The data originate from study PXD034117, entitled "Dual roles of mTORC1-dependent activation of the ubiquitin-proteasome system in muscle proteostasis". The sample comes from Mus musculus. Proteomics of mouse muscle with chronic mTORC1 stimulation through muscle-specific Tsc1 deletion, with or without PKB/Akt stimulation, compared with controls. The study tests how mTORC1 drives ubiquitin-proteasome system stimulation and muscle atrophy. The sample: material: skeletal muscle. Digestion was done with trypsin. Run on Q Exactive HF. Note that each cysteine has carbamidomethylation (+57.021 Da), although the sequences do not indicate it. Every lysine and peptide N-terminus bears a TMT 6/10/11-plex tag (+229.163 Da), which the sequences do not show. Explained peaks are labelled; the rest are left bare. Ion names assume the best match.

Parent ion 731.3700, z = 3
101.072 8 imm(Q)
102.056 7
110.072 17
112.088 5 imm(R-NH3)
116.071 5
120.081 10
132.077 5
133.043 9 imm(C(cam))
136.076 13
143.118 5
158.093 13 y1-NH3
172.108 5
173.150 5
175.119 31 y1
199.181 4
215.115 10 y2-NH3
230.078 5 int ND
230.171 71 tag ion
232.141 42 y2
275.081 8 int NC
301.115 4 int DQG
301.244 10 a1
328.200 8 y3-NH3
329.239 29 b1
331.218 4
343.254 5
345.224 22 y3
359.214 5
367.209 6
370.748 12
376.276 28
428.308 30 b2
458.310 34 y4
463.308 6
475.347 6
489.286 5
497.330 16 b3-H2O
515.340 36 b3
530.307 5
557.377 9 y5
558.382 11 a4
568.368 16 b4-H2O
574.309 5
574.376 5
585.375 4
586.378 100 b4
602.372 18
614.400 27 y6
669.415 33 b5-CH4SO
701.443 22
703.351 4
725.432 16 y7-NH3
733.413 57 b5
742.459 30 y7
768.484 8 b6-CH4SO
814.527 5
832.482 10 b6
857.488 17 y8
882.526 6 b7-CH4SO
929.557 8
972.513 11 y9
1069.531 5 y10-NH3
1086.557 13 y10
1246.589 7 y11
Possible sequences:
1) VVSAM(+15.99)VNCNDDQGVLLGR	90%
Modifications: oxidation on M5; Molecular formula: C87[13C]4H155N26[15N]O31S2; Monoisotopic mass: 2191.0928 Da; Matched intensity: 77%; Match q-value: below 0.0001; Protein match: Protein-glutamine gamma-glutamyltransferase 2 (Tgm2, P21981); Residues the ladder does not order: none